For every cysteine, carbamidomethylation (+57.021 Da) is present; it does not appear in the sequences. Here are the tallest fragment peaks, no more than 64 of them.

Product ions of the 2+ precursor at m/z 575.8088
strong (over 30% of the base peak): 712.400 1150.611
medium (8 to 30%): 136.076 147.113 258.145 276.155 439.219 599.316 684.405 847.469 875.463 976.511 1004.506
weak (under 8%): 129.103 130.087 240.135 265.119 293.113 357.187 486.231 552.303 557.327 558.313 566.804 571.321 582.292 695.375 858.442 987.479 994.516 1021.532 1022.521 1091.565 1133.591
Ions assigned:
147.113: y1
276.155: y2
439.219: y3
552.303: y4
994.516: y8
357.187: b3
486.231: b4
599.316: b5
712.400: b6
875.463: b7
1004.506: b8
129.103: y1-H2O
130.087: y1-NH3
258.145: y2-H2O
582.292: b5-NH3
695.375: b6-NH3
858.442: b7-NH3
987.479: b8-NH3
571.321: a5
684.405: a6
847.469: a7
976.511: a8
566.804: p-H2O^2
1150.611: p
265.119: internal YE-CO
293.113: internal YE
136.076: immonium Y
Possible peptides:
  RAEEIIYEK, probability 99%
PTMs: none
Explained intensity: 95%
Precursor neutral mass: 1149.603 Da
Residues whose order the peaks leave open: A2-E3

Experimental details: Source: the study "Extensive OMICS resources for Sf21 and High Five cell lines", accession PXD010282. The study's record names Spodoptera frugiperda and Trichoplusia ni. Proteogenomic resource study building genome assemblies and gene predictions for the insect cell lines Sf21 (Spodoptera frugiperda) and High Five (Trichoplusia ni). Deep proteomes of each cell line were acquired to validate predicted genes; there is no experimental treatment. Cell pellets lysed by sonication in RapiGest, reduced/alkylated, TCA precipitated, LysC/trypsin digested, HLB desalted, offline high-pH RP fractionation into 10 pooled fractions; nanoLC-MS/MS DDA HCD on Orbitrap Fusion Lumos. Recorded for this sample: strain: High Five; material: cells; extract: tryptic peptides, high pH reversed-phase prefractionated; method: MaxQuant Andromeda peak list, HCD FTMS. Proteins were subjected to digestion with trypsin. Multiply charged fragments may be listed at their singly charged m/z, since the data were charge-deconvoluted.